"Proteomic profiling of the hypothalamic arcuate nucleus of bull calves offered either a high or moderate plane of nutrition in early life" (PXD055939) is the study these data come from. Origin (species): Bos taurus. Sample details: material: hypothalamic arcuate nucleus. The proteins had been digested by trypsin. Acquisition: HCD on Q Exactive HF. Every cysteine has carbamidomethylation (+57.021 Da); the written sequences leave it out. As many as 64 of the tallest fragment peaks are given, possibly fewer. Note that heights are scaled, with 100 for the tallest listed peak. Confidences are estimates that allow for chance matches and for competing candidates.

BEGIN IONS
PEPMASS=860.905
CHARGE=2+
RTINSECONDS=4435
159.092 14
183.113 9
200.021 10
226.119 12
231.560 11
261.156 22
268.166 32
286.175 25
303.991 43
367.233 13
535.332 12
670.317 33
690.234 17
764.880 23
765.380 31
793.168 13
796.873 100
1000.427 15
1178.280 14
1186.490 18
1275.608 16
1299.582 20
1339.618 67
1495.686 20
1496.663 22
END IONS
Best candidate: AGPPVIM(+15.99)DENSWFNK (90%)
Modified residues: oxidation on M7
Share of listed intensity explained: 44%
Bond coverage: 5 of 14
Protein match: RUN domain-containing protein 3B (RUNDC3B, Q08E29)
Residues: 253-267
Marked peaks: y(13)++ (796.873); y(13)-CH4SO++ isotope (765.380); y(13)-CH4SO++ (764.880); y(2) (261.156); y(12) (1495.686); y(10) (1299.582); y(9) (1186.490); W immonium (159.092); b(6) (535.332); b(3) (226.119)